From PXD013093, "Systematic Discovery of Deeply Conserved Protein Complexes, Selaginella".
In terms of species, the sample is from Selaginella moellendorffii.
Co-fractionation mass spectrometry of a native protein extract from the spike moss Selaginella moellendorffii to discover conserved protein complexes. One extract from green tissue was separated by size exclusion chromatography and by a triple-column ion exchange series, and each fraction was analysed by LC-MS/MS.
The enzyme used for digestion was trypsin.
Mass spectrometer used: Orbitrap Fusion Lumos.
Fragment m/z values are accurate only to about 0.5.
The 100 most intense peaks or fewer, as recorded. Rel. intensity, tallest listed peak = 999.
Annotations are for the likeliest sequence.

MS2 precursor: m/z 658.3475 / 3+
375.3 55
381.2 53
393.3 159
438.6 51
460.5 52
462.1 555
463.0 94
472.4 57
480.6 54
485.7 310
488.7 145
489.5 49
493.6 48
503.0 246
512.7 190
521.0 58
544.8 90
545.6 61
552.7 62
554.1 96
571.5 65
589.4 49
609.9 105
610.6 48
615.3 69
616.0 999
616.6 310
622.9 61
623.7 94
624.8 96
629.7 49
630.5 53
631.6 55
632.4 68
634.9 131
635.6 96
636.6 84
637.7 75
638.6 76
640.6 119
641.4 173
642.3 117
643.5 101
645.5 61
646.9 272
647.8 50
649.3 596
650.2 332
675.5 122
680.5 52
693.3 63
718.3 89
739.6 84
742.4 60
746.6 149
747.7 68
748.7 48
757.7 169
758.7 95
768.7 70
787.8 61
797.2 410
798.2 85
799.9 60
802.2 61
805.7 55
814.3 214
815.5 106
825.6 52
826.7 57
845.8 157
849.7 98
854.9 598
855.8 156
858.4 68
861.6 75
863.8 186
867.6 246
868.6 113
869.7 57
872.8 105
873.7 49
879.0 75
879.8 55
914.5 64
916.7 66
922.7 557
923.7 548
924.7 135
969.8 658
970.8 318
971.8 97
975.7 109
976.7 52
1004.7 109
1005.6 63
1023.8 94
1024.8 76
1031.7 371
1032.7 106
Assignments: 969.8 [y9]; 485.7 [y9(2+)]; 554.1 [y10(2+) +H]; 624.8 [y12(2+) +AA]; 718.3 [y13(2+) +W]; 797.2 [y15(2+) +GT]; 854.9 [y16(2+) +D]; 922.7 [y17(2+) +H]; 634.9 [y18(3+) +G]; 381.2 [b4]; 503.0 [b10(2+)]; 757.7 [b15(2+)]; 616.0 [y17(3+) or y12-18(2+)]; 970.8 [y9 iso1]
Plausible peptides:
  AGHDGTWAAHPGLIELVTK [99%]
PTMs: none; Mass error: +2.0 ppm; Explained intensity: 32%; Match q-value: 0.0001; Neutral mass: 1972.021 Da; Order taken from the database: G5-T6, P11-E15, L16-K19